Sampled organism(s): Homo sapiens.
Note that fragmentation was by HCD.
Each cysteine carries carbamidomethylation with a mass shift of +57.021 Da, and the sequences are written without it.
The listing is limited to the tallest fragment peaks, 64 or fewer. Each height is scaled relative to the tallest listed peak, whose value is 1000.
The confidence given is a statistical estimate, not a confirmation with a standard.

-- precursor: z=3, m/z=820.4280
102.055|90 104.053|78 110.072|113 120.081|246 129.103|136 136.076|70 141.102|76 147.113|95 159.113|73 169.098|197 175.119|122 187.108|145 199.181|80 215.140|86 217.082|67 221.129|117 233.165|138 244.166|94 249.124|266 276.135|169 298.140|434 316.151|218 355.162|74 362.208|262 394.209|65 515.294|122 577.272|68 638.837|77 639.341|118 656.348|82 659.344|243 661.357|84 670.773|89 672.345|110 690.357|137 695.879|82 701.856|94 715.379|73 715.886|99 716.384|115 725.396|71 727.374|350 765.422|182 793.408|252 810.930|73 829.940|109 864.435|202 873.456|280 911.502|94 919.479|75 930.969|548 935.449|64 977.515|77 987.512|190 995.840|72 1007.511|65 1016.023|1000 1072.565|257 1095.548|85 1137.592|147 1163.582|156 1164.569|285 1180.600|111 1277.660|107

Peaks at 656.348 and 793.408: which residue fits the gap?
The step is 137.060; histidine (H) has residue mass 137.059 and matches it.

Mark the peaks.
1016.02 y19²⁺, 930.97 y17²⁺, 298.14 b3-H2O, 873.46 y16²⁺, 1072.57 y20²⁺, 793.41 y7, 659.34 y12²⁺, 316.15 b3, 169.10 b2-H2O, 987.51 y18²⁺, 765.42 y14²⁺, 187.11 b2, 175.12 y1, 716.38 y13²⁺ M+1, 110.07 H immonium, 1180.60 y22²⁺, 829.94 y15²⁺, 715.89 y13²⁺, 102.06 E immonium, 656.35 y6, 977.52 b19-H2O²⁺, 715.38 y20³⁺, 159.11 a2, 217.08 internal SE, 1007.51 y19-NH3²⁺

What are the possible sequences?
VSELGLDSEVLPVRGDHPAAQNR (prob. 99%)